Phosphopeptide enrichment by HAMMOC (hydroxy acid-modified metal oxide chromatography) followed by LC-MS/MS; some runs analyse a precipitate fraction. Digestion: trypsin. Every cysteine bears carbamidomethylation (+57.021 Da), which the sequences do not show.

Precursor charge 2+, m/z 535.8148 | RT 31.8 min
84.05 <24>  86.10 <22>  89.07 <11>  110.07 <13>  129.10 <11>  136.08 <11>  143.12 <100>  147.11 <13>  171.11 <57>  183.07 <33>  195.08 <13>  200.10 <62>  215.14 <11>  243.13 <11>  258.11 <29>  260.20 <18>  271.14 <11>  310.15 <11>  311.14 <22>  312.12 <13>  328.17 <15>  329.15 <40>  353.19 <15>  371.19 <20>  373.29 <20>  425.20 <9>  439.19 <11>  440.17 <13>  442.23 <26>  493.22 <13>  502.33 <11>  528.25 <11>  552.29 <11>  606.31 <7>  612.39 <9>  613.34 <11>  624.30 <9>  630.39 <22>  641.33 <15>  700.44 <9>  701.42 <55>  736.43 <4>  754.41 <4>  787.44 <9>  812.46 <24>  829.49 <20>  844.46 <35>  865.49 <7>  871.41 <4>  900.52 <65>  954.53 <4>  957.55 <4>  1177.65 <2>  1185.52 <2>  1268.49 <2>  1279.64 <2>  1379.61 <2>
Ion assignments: {"84.05": "imm(E-H2O)", "86.10": "imm(L/I)", "129.10": "y1-H2O", "143.12": "a2", "147.11": "y1", "171.11": "b2", "200.10": "int AQ", "215.14": "int EL-CO", "243.13": "int EL", "258.11": "int QE", "260.20": "y2", "271.14": "int AQA", "311.14": "int AQE-H2O", "328.17": "int QAQ", "329.15": "int AQE", "353.19": "b4-NH3", "373.29": "y3", "442.23": "int AQEL", "502.33": "y4", "552.29": "b6-NH3", "612.39": "y5-H2O", "613.34": "y5-NH3", "630.39": "y5", "701.42": "y6", "812.46": "y7-NH3", "829.49": "y7", "900.52": "y8"}
Possible sequences:
* AVAQAQELLK (99%)
Modified residues: none
Chemical formula: C47H83N13O15
Calculated monoisotopic mass: 1069.6132 Da
Backbone bonds with an ion: 8 of 9